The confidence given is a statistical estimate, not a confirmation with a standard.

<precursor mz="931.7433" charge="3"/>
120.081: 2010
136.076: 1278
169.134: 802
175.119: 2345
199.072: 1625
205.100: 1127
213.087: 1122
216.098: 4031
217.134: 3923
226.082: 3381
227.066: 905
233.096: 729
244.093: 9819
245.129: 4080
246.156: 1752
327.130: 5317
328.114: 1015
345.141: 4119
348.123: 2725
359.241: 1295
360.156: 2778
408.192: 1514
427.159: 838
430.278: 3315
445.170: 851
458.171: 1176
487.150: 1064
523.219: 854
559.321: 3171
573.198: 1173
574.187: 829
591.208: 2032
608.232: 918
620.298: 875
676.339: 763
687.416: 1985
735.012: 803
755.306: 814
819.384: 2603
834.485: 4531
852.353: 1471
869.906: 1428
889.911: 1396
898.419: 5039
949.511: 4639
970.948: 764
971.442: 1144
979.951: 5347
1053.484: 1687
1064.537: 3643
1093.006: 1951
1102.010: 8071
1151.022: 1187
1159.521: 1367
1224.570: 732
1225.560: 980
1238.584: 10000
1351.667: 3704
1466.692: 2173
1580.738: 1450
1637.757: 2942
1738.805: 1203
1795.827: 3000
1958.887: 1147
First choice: NETMDPFYGTGNDIC(+71.04)DDFKEALAR
How sure: very likely, 90%
Modifications: propionamide on C15; Intensity explained: 92%; Backbone bonds with an ion: 22 of 23; Observed mass: 2792.208 Da
Assignments:
| m/z | ion |
|---|---|
| 120.081 | immonium F |
| 136.076 | immonium Y |
| 175.119 | y1+ |
| 205.100 | int TM-CO |
| 213.087 | int DP |
| 216.098 | a2+ |
| 217.134 | int PF-CO |
| 226.082 | b2-H2O+ |
| 227.066 | b2-NH3+ |
| 233.096 | int TM |
| 244.093 | b2+ |
| 245.129 | int PF |
| 246.156 | y2+ |
| 327.130 | b3-H2O+ |
| 328.114 | b3-NH3+ |
| 345.141 | b3+ |
| 348.123 | int TMD |
| 359.241 | y3+ |
| 360.156 | int DPF |
| 408.192 | int PFY |
| 430.278 | y4+ |
| 458.171 | b4-H2O+ |
| 523.219 | int DPFY |
| 559.321 | y5+ |
| 573.198 | b5-H2O+ |
| 574.187 | b5-NH3+ |
| 591.208 | b5+ |
| 676.339 | y11++ |
| 687.416 | y6+ |
| 819.384 | y14++ |
| 834.485 | y7+ |
| 869.906 | y15++ |
| 889.911 | y16-NH3++ |
| 898.419 | y16++ |
| 949.511 | y8+ |
| 970.948 | y17-H2O++ |
| 971.442 | y17-NH3++ |
| 979.951 | y17++ |
| 1053.484 | y18++ |
| 1064.537 | y9+ |
| 1093.006 | y19-H2O++ |
| 1102.010 | y19++ |
| 1159.521 | y20++ |
| 1238.584 | y10+ |
| 1351.667 | y11+ |
| 1466.692 | y12+ |
| 1580.738 | y13+ |
| 1637.757 | y14+ |
| 1738.805 | y15+ |
| 1795.827 | y16+ |
| 1958.887 | y17+ |

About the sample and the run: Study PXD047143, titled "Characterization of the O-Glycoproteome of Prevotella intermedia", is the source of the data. The biological material was derived from Prevotella intermedia ATCC 25611 = DSM 20706. The digestion used trypsin. Instrument used: Orbitrap Fusion Lumos.